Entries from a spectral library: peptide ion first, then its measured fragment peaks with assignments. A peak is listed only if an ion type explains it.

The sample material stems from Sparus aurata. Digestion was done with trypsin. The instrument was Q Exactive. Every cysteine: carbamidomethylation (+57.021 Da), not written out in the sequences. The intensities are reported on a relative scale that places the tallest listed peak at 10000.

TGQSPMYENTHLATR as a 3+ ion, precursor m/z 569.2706
131.081;4412 (a(2)),
136.076;3215 (immonium Y),
159.076;3894 (b(2)),
175.119;6074 (y(1)),
460.285;3750 (y(4)),
597.348;3647 (y(5)),
698.393;3955 (y(6)),
812.434;8267 (y(7)),
941.480;6411 (y(8)),
1104.543;10000 (y(9)),
1235.597;3796 (y(10))
Posterior probability: 0.99

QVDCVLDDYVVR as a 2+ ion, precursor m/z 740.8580
175.119;5601 (y(1)),
200.139;4034 (a(2)),
228.134;3187 (b(2)),
536.317;3731 (y(4)),
651.342;3839 (y(5)),
731.851;2787 (p-H2O 2+),
766.373;7092 (y(6)),
879.452;10000 (y(7)),
1138.544;2521 (y(9)),
1253.586;4635 (y(10))
Posterior probability: 0.99